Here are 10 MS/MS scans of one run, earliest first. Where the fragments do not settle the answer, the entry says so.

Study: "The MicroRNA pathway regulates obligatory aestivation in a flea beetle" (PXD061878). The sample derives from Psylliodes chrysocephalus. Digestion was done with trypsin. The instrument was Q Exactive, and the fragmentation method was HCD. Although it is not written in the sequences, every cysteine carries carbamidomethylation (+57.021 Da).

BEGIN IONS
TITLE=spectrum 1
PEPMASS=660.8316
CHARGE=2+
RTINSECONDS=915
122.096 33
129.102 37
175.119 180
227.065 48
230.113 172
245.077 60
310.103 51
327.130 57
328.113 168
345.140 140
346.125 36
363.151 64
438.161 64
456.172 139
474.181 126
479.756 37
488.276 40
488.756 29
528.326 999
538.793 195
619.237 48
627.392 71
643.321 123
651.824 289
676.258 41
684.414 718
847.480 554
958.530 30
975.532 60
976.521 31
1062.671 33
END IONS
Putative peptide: EDTQYGVPQKR [99%]
Calculated monoisotopic mass: 1319.6470 Da
Precursor error: +1.3 ppm
Ion assignments:
- 175.12: y1 +R
- 528.33: y4 +PQK
- 627.39: y5 +V
- 684.41: y6 +G
- 847.48: y7 +Y
- 975.53: y8 +Q
- 488.28: y8++
- 538.79: y9++ +T
- 245.08: b2 +ED
- 346.13: b3 +T
- 474.18: b4 +Q
- 479.76: y8-NH3++
- 227.07: b2-H2O
- 328.11: b3-H2O
- 456.17: b4-H2O
- 619.24: b5-H2O
- 676.26: b6-H2O
- 651.82: parent-H2O++
- 230.11: int TQ
- 327.13: int DTQ-H2O
- 345.14: int DTQ

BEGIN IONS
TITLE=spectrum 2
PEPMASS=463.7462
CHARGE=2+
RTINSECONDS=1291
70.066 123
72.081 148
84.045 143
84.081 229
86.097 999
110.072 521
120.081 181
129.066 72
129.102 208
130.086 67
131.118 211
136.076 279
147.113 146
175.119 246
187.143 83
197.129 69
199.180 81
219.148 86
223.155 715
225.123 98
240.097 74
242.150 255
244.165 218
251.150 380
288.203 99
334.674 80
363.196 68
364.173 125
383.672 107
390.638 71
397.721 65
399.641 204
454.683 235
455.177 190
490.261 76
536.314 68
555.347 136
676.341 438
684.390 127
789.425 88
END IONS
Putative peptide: HIWQNTK [50%]; else HIWISDR [25%]
The fragments do not clearly separate these candidates.
Ion assignments under the best match:
- 147.11: y1 +K
- 490.26: y4 +QNT
- 676.34: y5 +W
- 789.43: y6 +I
- 251.15: b2 +HI
- 129.10: y1-H2O
- 130.09: y1-NH3
- 223.16: a2
- 84.05: Q-NH3 immonium
- 84.08: K-NH3 immonium
- 86.10: L/I immonium
- 110.07: H immonium

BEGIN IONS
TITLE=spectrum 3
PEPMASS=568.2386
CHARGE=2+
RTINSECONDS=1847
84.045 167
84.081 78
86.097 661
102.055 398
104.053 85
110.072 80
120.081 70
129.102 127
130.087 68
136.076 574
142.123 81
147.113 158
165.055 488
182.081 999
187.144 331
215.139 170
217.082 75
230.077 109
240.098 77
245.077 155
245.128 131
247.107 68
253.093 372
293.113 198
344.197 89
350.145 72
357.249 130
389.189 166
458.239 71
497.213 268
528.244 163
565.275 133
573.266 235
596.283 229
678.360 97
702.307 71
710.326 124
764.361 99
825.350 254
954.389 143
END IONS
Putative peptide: DHPFVNDEY [95%]
Calculated monoisotopic mass: 1134.4618 Da
Precursor error: +0.7 ppm
Ion assignments:
- 182.08: y1 +Y
- 253.09: b2 +DH
- 350.15: b3 +P
- 497.21: b4 +F
- 596.28: b5 +V
- 710.33: b6 +N
- 825.35: b7 +D
- 954.39: b8 +E
- 293.11: y2-H2O
- 217.08: int DE-CO
- 230.08: int ND
- 245.08: int DE
- 245.13: int PF
- 344.20: int PFV
- 458.24: int PFVN
- 573.27: int PFVND
- 702.31: int PFVNDE
- 84.05: E-H2O immonium
- 102.06: E immonium
- 110.07: H immonium
- 120.08: F immonium
- 136.08: Y immonium

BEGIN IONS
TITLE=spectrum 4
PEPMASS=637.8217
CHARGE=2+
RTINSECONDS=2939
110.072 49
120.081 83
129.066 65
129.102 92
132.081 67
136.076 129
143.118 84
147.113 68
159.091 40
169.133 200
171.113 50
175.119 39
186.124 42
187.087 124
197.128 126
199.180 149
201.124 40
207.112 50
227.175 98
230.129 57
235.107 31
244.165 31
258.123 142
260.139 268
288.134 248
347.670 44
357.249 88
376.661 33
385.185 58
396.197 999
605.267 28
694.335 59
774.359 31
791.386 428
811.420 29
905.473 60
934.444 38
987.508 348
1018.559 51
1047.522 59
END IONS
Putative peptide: TWPVPPYVCR [85%]
Calculated monoisotopic mass: 1273.6278 Da
Precursor error: +0.8 ppm
Ion assignments:
- 175.12: y1 +R
- 694.34: y5
- 347.67: y5++
- 791.39: y6 +P
- 396.20: y6++
- 987.51: y8 +PV
- 288.13: b2 +TW
- 385.19: b3 +P
- 774.36: y6-NH3
- 260.14: a2
- 169.13: int PV-CO
- 197.13: int PV
- 136.08: Y immonium
- 159.09: W immonium

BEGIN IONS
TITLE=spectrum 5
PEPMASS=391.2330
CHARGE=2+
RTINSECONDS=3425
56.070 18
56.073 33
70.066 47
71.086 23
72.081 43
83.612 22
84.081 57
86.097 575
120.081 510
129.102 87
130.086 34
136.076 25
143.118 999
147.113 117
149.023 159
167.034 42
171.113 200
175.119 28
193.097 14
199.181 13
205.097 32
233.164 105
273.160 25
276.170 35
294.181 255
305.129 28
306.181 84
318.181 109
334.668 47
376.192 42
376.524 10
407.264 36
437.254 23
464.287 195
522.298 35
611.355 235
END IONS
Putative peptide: GLFGIFK [45%]; else GIFGIFK [45%]
The I/L forms fit the peaks equally well.
Ion assignments under the best match:
- 147.11: y1 +K
- 294.18: y2 +F
- 407.26: y3 +I
- 464.29: y4 +G
- 611.36: y5 +F
- 306.18: y5++
- 171.11: b2 +GL
- 318.18: b3 +F
- 129.10: y1-H2O
- 130.09: y1-NH3
- 276.17: y2-H2O
- 143.12: a2
- 205.10: int FG
- 84.08: K-NH3 immonium
- 86.10: L/I immonium
- 120.08: F immonium

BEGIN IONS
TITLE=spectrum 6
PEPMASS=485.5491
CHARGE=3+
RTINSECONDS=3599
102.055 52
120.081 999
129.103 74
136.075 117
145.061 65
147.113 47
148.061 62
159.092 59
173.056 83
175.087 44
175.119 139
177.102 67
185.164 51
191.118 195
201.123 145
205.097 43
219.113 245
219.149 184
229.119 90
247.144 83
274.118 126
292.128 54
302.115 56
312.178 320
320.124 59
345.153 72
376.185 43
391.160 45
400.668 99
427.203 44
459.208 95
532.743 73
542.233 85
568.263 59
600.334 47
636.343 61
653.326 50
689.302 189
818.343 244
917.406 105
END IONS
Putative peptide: unassigned

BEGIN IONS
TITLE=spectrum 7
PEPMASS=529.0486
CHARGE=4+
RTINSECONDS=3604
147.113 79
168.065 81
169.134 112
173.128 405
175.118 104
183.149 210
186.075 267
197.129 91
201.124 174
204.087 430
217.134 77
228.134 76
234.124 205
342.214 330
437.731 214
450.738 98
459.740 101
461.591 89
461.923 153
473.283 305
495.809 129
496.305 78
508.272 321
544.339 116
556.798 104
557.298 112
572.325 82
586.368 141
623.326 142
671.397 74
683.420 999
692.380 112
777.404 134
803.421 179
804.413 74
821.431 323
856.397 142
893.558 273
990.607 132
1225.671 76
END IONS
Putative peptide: not identified

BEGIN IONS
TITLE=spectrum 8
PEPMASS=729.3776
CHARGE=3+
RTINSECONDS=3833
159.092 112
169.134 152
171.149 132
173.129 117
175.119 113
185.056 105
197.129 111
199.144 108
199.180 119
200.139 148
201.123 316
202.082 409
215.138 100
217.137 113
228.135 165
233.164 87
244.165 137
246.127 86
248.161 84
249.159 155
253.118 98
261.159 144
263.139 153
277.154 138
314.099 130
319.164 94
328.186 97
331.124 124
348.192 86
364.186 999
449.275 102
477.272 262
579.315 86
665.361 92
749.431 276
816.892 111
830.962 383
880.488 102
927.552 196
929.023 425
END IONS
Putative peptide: VVELIGGVYSTLSFEKDDSK [40%]
Ion assignments:
- 816.89: y15++
- 199.14: b2 +VV
- 328.19: b3 +E
- 171.15: a2

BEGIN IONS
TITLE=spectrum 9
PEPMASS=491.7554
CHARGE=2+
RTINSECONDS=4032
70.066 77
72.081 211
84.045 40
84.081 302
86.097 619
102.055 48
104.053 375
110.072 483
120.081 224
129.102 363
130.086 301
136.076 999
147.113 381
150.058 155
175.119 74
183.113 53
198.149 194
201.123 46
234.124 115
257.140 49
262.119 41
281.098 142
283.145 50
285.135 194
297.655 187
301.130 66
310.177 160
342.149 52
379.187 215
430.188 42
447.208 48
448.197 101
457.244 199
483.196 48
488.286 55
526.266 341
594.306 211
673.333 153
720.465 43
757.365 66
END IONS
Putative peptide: SLNNPFYK [35%]
Ion assignments:
- 147.11: y1 +K
- 310.18: y2 +Y
- 457.24: y3 +F
- 201.12: b2 +SL
- 526.27: b5 +NNP
- 673.33: b6 +F
- 129.10: y1-H2O
- 130.09: y1-NH3
- 183.11: b2-H2O
- 70.07: P immonium
- 84.08: K-NH3 immonium
- 86.10: L/I immonium
- 120.08: F immonium
- 136.08: Y immonium

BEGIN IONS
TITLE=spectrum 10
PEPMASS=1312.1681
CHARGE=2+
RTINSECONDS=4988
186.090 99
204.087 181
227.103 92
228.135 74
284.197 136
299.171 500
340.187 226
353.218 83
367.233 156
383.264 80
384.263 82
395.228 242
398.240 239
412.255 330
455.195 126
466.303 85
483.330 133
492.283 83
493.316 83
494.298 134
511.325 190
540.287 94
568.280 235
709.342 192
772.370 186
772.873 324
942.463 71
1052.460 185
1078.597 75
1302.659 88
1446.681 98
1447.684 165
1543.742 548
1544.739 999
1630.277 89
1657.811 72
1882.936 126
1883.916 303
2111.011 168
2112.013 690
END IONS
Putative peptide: no reliable match
Part of the spectrum fits: QGIIVPMPELPPPTVPMDYNWAR (2+), giving b3 299.17, b4 412.26, b5 511.33, y5 709.34, y8 1052.46, b10 1078.60, y12 1446.68, y13 1543.74, y18 2111.01